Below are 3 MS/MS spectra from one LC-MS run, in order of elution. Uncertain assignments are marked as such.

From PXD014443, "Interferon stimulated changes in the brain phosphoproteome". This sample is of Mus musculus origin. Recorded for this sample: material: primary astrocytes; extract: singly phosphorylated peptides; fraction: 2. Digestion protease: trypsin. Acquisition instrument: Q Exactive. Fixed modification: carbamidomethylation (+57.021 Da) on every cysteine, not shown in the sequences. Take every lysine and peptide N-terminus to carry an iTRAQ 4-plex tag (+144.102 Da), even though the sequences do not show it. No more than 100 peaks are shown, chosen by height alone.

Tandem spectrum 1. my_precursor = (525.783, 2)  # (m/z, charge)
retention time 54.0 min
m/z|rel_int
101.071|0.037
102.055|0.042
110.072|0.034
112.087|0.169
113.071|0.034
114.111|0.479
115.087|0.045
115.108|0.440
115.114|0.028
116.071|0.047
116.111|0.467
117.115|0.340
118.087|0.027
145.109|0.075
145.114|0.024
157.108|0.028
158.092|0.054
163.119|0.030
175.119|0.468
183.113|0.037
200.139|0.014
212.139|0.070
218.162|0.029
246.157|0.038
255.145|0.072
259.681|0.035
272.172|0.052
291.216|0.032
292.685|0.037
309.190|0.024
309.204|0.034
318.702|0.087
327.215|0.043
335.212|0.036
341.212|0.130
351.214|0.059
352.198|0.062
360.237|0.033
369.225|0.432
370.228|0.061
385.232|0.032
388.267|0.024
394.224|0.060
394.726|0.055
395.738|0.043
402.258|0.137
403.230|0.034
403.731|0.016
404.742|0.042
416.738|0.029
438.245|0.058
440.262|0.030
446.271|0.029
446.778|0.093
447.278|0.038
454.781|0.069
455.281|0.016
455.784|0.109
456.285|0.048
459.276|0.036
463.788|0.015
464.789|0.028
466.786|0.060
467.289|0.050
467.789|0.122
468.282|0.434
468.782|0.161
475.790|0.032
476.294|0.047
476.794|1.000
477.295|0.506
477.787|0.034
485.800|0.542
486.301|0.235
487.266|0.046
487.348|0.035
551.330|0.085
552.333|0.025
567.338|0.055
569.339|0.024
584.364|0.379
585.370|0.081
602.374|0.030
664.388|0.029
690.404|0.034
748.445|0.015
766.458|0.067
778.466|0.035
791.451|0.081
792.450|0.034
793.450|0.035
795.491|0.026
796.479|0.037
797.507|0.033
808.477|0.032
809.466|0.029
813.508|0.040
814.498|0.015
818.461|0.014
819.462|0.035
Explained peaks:
476.794 → parent-H3PO4²⁺
477.295 → parent-H3PO4²⁺ isotope
114.111 → tag reporter
175.119 → y1
116.111 → tag reporter
115.108 → tag reporter
369.225 → y3
584.364 → b4-H3PO4
117.115 → tag reporter
112.087 → immonium R-NH3
402.258 → b2
341.212 → b5-H3PO4²⁺
551.330 → y5-H3PO4
585.370 → b4-H3PO4 isotope
145.109 → cleaved tag
255.145 → y2-NH3
352.198 → y3-NH3
370.228 → y3 isotope
351.214 → y3-H2O
438.245 → y4-H3PO4
158.092 → y1-NH3
272.172 → y2
246.157 → b1
292.685 → b4-H3PO4²⁺
487.348 → a3
778.466 → b6-H3PO4
385.232 → b2-NH3
218.162 → a1
115.114 → tag reporter
157.108 → y1-H2O
552.333 → y5-H3PO4 isotope
Plausible peptides:
#1 TRLS(ph)PPR (0.99)

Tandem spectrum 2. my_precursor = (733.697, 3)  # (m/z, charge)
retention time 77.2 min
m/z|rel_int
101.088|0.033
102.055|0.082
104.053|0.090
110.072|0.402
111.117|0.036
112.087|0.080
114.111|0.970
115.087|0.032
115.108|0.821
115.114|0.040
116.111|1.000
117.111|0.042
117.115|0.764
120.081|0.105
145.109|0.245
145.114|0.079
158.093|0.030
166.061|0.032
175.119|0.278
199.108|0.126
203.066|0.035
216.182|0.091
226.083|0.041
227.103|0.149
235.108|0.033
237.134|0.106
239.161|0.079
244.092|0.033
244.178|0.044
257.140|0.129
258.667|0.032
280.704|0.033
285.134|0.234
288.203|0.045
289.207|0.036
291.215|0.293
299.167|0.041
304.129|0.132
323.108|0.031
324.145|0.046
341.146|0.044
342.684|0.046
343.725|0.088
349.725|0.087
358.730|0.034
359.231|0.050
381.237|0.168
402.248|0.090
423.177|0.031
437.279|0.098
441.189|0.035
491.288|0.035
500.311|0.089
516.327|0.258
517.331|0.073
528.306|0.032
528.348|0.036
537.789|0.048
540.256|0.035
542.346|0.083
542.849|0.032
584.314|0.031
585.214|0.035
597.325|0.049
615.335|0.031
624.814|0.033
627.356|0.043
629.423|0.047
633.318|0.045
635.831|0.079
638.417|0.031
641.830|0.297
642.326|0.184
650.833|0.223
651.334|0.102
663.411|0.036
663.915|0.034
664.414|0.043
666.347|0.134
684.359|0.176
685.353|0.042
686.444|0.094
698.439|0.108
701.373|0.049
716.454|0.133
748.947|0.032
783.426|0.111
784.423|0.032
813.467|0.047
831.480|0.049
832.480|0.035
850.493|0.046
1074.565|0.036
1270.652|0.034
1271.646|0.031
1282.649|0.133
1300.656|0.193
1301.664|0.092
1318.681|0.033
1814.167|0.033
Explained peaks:
116.111 → tag reporter
114.111 → tag reporter
115.108 → tag reporter
117.115 → tag reporter
110.072 → immonium H
175.119 → y1
145.109 → cleaved tag
650.833 → y10-H3PO4²⁺
1300.656 → y10-H3PO4
684.359 → b5-H2O
381.237 → b2
716.454 → y5-H3PO4
783.426 → b6-H2O
120.081 → immonium F
651.334 → y10-H3PO4²⁺ isotope
1301.664 → y10-H3PO4 isotope
216.182 → a1
500.311 → a3
102.055 → immonium E
112.087 → immonium R-NH3
597.325 → b4-H2O
831.480 → y6-H3PO4
537.789 → y8-H3PO4²⁺
629.423 → y4-H3PO4
342.684 → b5-H2O²⁺
341.146 → int PEN
244.178 → b1
117.111 → tag reporter
299.167 → b4-H2O²⁺
115.114 → tag reporter
1074.565 → y8-H3PO4
832.480 → y6-H3PO4 isotope
585.214 → int PENED
358.730 → y5-H3PO4²⁺
280.704 → y3²⁺
528.306 → b3
784.423 → b6-H2O isotope
615.335 → b4
158.093 → y1-NH3
Plausible peptides:
#1 VHFSSVPENEDSS(ph)LKR (0.85)
#2 VHFSSVPENEDS(ph)SLKR (0.10)

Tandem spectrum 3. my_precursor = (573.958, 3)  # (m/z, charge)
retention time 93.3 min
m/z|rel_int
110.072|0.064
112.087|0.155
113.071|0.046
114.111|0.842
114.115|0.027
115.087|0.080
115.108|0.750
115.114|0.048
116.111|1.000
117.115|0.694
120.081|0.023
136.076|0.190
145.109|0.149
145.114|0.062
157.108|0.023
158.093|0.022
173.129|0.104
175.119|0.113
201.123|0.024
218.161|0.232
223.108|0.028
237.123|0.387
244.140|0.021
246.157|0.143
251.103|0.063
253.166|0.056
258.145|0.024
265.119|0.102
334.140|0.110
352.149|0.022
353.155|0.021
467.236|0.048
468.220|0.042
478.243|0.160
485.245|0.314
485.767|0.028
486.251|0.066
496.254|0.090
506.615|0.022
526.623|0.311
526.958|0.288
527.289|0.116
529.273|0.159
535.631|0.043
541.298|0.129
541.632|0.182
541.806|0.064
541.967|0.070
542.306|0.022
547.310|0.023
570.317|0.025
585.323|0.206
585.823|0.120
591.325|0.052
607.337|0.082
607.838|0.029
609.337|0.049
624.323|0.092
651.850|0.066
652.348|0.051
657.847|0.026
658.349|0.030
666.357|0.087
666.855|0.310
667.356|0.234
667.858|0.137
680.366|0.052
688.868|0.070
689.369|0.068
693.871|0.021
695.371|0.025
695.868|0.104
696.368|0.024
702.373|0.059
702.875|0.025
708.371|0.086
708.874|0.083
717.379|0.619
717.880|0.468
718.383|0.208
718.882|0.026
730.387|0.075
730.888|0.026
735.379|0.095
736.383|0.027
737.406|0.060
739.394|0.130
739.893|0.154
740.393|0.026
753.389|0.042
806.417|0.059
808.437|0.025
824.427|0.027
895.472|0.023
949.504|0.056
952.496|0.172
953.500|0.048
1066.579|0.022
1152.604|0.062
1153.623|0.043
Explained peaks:
116.111 → tag reporter
114.111 → tag reporter
115.108 → tag reporter
117.115 → tag reporter
218.161 → a1
136.076 → immonium Y
541.632 → parent-H3PO4³⁺ isotope
478.243 → b3-H2O
529.273 → y5-H3PO4
112.087 → immonium R-NH3
145.109 → cleaved tag
246.157 → b1
541.298 → parent-H3PO4³⁺
175.119 → y1
735.379 → b6-H2O
496.254 → b3
666.357 → b5
607.337 → y12-H3PO4²⁺
541.967 → parent-H3PO4³⁺ 2nd isotope
688.868 → y13-H3PO4²⁺
689.369 → y13-H3PO4²⁺ isotope
806.417 → b7-H2O
591.325 → b4-H2O
609.337 → b4
115.114 → tag reporter
753.389 → b6
607.838 → y12-H3PO4²⁺ isotope
736.383 → b6-H2O isotope
114.115 → tag reporter
824.427 → b7
258.145 → int SLG
547.310 → b9²⁺
157.108 → y1-H2O
542.306 → parent-H3PO4³⁺ 3rd isotope
158.093 → y1-NH3
244.140 → y2-H3PO4
Plausible peptides:
#1 TYSLGSALRPSTS(ph)R (0.80)
#2 TYSLGSALRPS(ph)TSR (0.10)
#3 TYSLGSALRPST(ph)SR (0.05)